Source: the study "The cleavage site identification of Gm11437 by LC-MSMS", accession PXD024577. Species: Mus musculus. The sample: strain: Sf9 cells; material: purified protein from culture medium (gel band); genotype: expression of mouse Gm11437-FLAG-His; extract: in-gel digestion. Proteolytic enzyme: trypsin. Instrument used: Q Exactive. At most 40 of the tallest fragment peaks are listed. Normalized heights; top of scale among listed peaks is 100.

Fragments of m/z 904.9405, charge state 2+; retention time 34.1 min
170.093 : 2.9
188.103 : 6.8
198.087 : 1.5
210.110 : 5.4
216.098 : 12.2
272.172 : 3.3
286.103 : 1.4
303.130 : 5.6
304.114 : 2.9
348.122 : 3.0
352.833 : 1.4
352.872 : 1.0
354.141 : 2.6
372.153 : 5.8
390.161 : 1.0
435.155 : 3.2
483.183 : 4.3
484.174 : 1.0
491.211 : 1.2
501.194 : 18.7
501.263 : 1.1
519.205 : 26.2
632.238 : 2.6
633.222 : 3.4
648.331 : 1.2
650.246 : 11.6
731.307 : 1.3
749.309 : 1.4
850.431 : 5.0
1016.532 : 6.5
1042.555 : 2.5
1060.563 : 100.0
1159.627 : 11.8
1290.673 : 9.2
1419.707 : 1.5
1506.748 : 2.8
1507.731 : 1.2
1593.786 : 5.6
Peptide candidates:
  (cam)-SASSEMVPITTSSTTPR: leaning, 65%
  another sequence or form: doubtful, 35%
Matched peaks: 188.103 a2, 198.087 b2-H2O, 216.098 b2, 272.172 y2, 286.103 int SSE-H2O, 303.130 b3, 304.114 int SSE, 348.122 int SEM, 372.153 b4-H2O, 390.161 b4, 435.155 int SSEM, 491.211 a5, 501.194 b5-H2O, 519.205 b5, 632.238 b6-H2O, 648.331 y6, 650.246 b6, 731.307 b7-H2O, 749.309 b7, 850.431 y8, 1042.555 y10-H2O, 1060.563 y10, 1159.627 y11, 1290.673 y12, 1419.707 y13, 1506.748 y14, 1593.786 y15